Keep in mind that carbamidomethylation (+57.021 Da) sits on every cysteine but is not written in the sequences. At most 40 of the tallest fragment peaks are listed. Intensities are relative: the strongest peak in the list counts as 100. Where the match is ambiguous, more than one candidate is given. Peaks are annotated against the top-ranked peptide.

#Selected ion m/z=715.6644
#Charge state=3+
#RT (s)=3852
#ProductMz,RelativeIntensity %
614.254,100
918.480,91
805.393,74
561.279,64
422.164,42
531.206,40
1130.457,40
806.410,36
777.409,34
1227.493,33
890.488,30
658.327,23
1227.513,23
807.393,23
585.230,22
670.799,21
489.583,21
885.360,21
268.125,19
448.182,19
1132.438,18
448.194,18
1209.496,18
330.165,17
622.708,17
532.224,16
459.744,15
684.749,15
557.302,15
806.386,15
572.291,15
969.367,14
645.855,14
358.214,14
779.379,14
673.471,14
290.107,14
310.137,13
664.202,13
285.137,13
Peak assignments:
422.164,y3
585.230,y4
1130.457,y9
1227.513,y10
614.254,y10++
670.799,y11++
285.137,b2
448.194,b3
561.279,b4
658.327,b5
805.393,b6
918.480,b7
459.744,b7++
1209.496,y10-H2O
890.488,a7
Ranked matches:
- FHYLPFLPSTEDIYDCK, probability 99%
Modifications: only the fixed ones
Chemical formula: C101H141N21O29S
Mass error: -9.8 ppm
Matched intensity: 55%
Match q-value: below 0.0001
Residues whose order the peaks leave open: F1-H2, S9-I13, D15-K17

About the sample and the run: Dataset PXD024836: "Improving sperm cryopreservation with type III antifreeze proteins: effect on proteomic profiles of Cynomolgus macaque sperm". Recorded for this sample: organism: Macaca fascicularis; material: sperm. The peptides result from digestion with trypsin. Tandem mass spectra were obtained on timsTOF Pro.